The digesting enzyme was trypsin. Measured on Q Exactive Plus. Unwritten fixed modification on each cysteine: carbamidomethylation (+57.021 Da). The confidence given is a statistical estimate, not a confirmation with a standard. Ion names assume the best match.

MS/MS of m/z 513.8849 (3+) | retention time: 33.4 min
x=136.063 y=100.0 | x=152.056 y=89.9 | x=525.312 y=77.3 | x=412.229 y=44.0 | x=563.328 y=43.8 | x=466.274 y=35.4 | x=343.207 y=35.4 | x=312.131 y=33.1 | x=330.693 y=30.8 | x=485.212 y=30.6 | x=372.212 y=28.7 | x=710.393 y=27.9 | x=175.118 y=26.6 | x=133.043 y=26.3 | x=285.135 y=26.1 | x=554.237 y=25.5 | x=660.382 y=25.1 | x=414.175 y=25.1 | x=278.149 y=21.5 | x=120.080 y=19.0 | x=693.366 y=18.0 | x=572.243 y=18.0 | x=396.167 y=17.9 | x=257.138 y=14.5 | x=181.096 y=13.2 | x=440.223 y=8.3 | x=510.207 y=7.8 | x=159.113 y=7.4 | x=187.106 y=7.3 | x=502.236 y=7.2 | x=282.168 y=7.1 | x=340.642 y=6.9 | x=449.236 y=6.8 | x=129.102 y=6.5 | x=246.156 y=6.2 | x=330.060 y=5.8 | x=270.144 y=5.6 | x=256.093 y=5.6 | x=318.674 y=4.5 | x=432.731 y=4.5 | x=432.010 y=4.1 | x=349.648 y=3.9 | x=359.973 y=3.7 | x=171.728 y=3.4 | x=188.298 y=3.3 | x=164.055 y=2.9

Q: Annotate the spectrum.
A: 175.12 is y1 | 246.16 is y2 | 343.21 is y3 | 510.21 is y4 | 285.14 is b2 | 414.18 is b3 | 485.21 is b4 | 572.24 is b5 | 412.23 is y4-H3PO4 | 525.31 is y5-H3PO4 | 710.39 is y7-H3PO4 | 396.17 is b3-H2O | 554.24 is b5-H2O | 257.14 is a2 | 120.08 is Imm-F | 133.04 is Imm-C(cam)

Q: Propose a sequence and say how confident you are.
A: HFEASCGQLS(ph)PAR (99%)